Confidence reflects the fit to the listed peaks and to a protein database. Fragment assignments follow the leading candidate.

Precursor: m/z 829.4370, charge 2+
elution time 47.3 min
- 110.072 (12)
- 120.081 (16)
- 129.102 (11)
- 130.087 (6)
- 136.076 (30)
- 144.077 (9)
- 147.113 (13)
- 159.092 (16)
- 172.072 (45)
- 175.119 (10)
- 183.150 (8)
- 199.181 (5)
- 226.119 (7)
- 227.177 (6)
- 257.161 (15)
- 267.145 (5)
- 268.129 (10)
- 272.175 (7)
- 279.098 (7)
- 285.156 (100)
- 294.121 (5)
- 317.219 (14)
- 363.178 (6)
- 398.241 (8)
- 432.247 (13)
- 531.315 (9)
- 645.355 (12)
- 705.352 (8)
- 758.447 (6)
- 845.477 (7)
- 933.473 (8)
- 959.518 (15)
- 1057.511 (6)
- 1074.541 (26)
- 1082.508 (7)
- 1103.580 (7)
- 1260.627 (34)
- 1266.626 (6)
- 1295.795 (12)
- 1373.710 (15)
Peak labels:
| m/z | ion |
|---|---|
| 147.113 | y1 |
| 317.219 | y3 |
| 432.247 | y4 |
| 531.315 | y5 |
| 645.355 | y6 |
| 758.447 | y7 |
| 845.477 | y8 |
| 959.518 | y9 |
| 1074.541 | y10 |
| 1260.627 | y11 |
| 1373.710 | y12 |
| 172.072 | b2 |
| 285.156 | b3 |
| 398.241 | b4 |
| 129.102 | y1-H2O |
| 130.087 | y1-NH3 |
| 1057.511 | y10-NH3 |
| 267.145 | b3-H2O |
| 268.129 | b3-NH3 |
| 144.077 | a2 |
| 257.161 | a3 |
| 199.181 | int(LL-CO) |
| 227.177 | int(LL) |
| 159.092 | imm W |
Best match: NGLLWDNSLNVDGIK, 90%
Modifications: none; Formula: C73H116N20O24; Matched intensity: 73%; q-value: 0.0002; Measured neutral mass: 1656.859 Da; Stretches of unproven order: N1-G2, G13-I14

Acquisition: Enzyme: trypsin. Note that the instrument was Q Exactive.